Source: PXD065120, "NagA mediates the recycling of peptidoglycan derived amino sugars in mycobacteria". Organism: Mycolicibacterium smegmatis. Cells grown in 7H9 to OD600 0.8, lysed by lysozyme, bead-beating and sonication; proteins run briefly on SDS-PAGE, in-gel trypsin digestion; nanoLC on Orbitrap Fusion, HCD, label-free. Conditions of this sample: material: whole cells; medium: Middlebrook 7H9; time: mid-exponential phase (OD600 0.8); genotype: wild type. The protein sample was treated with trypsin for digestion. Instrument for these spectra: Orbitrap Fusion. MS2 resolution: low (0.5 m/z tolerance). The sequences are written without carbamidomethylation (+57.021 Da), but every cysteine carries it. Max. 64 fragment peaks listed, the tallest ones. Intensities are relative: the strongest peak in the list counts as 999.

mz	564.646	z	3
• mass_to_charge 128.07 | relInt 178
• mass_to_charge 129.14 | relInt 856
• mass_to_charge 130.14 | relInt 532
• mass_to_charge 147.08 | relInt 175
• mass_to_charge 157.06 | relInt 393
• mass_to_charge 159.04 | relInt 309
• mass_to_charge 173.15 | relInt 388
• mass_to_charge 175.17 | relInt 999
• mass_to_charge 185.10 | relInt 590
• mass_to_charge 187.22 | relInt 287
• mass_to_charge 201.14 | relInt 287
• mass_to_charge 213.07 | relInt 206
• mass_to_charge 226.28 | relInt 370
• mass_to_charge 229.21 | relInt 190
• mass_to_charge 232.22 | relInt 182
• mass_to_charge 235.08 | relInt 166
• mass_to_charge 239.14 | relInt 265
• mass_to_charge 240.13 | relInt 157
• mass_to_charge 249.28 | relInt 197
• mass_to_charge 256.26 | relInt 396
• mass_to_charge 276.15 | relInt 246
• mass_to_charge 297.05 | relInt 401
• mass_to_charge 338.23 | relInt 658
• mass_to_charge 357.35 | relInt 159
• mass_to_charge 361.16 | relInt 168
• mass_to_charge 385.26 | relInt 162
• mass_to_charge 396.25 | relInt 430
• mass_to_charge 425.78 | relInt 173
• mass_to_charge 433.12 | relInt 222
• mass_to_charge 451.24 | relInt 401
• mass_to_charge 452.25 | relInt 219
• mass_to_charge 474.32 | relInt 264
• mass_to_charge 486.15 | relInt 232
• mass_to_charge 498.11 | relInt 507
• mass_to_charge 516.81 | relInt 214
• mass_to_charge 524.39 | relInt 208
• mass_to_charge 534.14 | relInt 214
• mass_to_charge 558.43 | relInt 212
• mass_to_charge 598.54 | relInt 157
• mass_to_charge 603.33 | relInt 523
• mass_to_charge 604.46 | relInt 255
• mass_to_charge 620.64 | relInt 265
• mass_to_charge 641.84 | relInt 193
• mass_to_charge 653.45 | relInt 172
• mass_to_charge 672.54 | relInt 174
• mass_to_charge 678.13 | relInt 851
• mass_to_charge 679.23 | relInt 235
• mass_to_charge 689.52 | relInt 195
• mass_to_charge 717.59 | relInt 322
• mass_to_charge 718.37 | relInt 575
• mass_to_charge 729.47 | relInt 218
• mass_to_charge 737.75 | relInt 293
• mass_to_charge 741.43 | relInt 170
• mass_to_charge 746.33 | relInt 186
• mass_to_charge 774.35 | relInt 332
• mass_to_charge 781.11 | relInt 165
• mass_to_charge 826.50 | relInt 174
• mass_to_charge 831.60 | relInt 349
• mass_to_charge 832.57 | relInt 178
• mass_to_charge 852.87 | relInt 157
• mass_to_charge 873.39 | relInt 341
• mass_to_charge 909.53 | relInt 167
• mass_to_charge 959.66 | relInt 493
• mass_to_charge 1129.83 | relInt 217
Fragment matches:
175.17 → y(1)
678.13 → y(11) 2+
338.23 → b(3)
718.37 → y(5)
603.33 → y(4)
498.11 → y(12) 3+
959.66 → y(7)
157.06 → y(1)-H2O
173.15 → a(2)
831.60 → y(6)
159.04 → imm(W)
201.14 → b(2)
474.32 → y(3)
604.46 → y(4) M+1
746.33 → y(12) 2+
832.57 → y(6) M+1
First choice: VTHPQAVKLDEWLR 99%
Elemental formula: C77H122N22O21 | Monoisotopic mass: 1690.9155 Da | Explained intensity: 37% | Bond coverage: 8 of 13